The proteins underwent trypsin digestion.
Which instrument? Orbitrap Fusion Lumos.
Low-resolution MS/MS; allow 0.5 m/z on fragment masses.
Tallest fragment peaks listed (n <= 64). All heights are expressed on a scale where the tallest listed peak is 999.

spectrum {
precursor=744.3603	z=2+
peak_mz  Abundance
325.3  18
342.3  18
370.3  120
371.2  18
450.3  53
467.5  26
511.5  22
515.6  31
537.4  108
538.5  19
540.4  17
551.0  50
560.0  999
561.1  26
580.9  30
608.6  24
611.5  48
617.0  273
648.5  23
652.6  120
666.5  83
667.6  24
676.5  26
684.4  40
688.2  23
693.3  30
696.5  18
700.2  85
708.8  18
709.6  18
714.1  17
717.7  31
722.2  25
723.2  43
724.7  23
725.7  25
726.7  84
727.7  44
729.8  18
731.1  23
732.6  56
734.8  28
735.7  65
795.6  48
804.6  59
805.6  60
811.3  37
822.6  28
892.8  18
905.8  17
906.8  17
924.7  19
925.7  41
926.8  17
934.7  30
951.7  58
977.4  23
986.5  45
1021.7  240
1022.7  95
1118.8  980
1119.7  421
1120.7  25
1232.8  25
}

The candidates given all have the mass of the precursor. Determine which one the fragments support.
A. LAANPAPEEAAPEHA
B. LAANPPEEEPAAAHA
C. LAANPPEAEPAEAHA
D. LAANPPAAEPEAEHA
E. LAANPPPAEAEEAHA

B

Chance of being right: 99%
Matched peaks:
560.0,y11++
1118.8,y11
617.0,y12++
1021.7,y10
370.3,b4
652.6,y13++
537.4,y6
1022.7,y10 isotope
700.2,b14++
666.5,y7
735.7,precursor-H2O++
805.6,b8-NH3
804.6,b8-H2O
951.7,b9
450.3,b5-NH3
795.6,y8
822.6,b8
676.5,b7-NH3
467.5,b5
1232.8,y12
667.6,y7 isotope
648.5,y7-H2O
688.2,y14++
511.5,y10++
538.5,y6 isotope
371.2,b4 isotope